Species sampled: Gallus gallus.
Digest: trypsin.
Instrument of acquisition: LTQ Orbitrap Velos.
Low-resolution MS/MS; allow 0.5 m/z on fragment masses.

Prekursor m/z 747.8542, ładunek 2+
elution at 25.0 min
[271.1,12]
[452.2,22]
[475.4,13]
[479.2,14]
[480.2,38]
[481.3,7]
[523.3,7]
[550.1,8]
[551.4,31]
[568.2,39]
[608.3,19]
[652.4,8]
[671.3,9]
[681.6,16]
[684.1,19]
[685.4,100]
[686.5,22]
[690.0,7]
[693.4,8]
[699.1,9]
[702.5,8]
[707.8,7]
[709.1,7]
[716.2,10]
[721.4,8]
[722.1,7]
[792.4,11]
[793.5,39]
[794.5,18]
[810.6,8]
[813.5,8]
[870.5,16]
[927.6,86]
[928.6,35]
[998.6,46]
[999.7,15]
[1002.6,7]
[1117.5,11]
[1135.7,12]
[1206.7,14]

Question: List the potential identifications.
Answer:
- QC[Carbamidomethyl]AHAGGQPLNWR, 99%

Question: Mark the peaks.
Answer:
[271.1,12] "b2-H2O"
[452.2,22] "?"
[475.4,13] "y3"
[479.2,14] "b4-H2O"
[480.2,38] "b4-NH3"
[481.3,7] "b4-NH3 iso1"
[523.3,7] "?"
[550.1,8] "?"
[551.4,31] "b5-NH3"
[568.2,39] "b5"
[608.3,19] "b6-NH3"
[652.4,8] "?"
[671.3,9] "?"
[681.6,16] "?"
[684.1,19] "y12^2+"
[685.4,100] "y5"
[686.5,22] "y5 iso1"
[690.0,7] "?"
[693.4,8] "?"
[699.1,9] "?"
[702.5,8] "?"
[707.8,7] "?"
[709.1,7] "?"
[716.2,10] "?"
[721.4,8] "?"
[722.1,7] "?"
[792.4,11] "b8-H2O"
[793.5,39] "?"
[794.5,18] "?"
[810.6,8] "b8"
[813.5,8] "y6"
[870.5,16] "y7"
[927.6,86] "y8"
[928.6,35] "y8 iso1"
[998.6,46] "y9"
[999.7,15] "y9 iso1"
[1002.6,7] "b10-H2O"
[1117.5,11] "b11-NH3"
[1135.7,12] "y10"
[1206.7,14] "y11"

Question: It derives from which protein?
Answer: VWFD domain-containing protein (MUC5ACL, A0A8V0ZTK4), residues 268 to 280.

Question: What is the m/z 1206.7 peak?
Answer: m/z: 1206.7 | Ion: y11 | Description: the last 11 residues (AHAGGQPLNWR), charge 1+

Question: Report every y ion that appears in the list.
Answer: y3, y5, y6, y7, y8, y9, y10, y11 and y12.